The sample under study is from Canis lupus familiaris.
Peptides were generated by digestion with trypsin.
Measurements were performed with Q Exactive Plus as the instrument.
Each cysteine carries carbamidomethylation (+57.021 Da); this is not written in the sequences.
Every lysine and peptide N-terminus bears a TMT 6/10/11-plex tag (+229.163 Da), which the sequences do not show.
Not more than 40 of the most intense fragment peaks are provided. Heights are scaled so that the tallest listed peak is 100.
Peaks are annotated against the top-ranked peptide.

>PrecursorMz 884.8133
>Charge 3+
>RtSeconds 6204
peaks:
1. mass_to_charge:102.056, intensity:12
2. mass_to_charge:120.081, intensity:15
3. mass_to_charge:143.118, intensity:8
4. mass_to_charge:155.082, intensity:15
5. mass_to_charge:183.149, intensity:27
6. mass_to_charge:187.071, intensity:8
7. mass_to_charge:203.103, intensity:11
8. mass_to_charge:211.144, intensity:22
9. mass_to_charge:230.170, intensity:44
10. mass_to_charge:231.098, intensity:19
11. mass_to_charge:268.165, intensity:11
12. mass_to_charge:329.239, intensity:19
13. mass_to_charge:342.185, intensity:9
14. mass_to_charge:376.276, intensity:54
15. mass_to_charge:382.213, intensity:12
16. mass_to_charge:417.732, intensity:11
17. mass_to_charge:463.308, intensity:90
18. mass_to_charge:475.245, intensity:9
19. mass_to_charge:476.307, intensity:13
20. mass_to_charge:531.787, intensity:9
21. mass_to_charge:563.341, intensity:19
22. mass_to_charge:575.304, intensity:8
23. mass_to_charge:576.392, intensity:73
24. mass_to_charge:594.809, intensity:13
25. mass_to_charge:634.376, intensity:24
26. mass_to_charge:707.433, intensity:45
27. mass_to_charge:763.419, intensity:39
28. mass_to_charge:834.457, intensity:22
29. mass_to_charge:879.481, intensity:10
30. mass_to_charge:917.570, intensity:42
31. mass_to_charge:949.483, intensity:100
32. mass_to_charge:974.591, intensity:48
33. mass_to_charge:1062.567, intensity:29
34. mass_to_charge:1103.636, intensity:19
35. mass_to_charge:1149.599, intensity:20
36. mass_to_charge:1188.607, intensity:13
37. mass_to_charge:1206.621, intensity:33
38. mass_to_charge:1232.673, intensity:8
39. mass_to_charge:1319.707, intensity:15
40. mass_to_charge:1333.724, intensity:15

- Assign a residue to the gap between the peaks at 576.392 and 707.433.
  gap=131.041; residue=methionine (M); residue mass=131.040

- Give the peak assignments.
  b7 = 949.483, y2 = 463.308, y3 = 576.392, y1 = 376.276, y7 = 974.591, y4 = 707.433, whole tag = 230.170, y6 = 917.570, b5 = 763.419, b10 = 1206.621, b8 = 1062.567, int(PL-CO) = 183.149, b4 = 634.376, int(PL) = 211.144, b6 = 834.457, b9 = 1149.599, b3 = 563.341, int(TE) = 231.098, b1 = 329.239, y8 = 1103.636, imm F = 120.081, b11 = 1319.707, y10 = 1333.724, int(GP) = 155.082, b10-H2O = 1188.607, b2 = 476.307, imm E = 102.056, int(TE-CO) = 203.103, int(GPL) = 268.165, int(PLM) = 342.185, y9 = 1232.673, int(AD) = 187.071

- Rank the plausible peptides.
  1) VFSAEADLSGITEEGPLMLSK: 99%

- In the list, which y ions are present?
  y1, y2, y3, y4, y6, y7, y8, y9 and y10.